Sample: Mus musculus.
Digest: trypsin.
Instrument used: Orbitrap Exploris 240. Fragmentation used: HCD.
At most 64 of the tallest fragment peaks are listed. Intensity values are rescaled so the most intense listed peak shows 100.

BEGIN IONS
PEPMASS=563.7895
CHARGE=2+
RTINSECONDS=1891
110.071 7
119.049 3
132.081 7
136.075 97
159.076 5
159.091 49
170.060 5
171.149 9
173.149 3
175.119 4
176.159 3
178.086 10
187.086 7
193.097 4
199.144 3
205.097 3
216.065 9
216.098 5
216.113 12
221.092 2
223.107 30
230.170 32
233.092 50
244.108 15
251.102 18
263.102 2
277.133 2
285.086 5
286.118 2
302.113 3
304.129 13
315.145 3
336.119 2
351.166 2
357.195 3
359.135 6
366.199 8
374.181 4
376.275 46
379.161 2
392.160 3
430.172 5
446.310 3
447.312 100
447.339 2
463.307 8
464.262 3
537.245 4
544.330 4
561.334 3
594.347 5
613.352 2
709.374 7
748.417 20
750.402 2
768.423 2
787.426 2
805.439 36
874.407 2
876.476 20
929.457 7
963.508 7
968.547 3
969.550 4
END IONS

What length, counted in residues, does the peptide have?
Its length is 8 residues.

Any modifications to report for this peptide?
Yes, list a TMT 6/10/11-plex tag on K8.

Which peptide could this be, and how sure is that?
YSAGWDAK[TMT6plex]
Assignment confidence: 0.99
Could also be: -

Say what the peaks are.
136.075  imm. Y
159.076  internal-SA
159.091  imm. W
216.098  internal-SAG
216.113  internal-GW-CO
223.107  a2
230.170  intact tag
233.092  b2-H2O
244.108  internal-GW
251.102  b2
302.113  internal-WD
304.129  b3-H2O
315.145  internal-AGW
351.166  a4
359.135  internal-GWD
366.199  y4-NH3 2+
376.275  y1
379.161  b4
430.172  internal-AGWD
447.312  y2
544.330  y3-H2O
748.417  y4
787.426  y5-H2O
805.439  y5
876.476  y6
963.508  y7

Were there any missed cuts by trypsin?
No missed sites.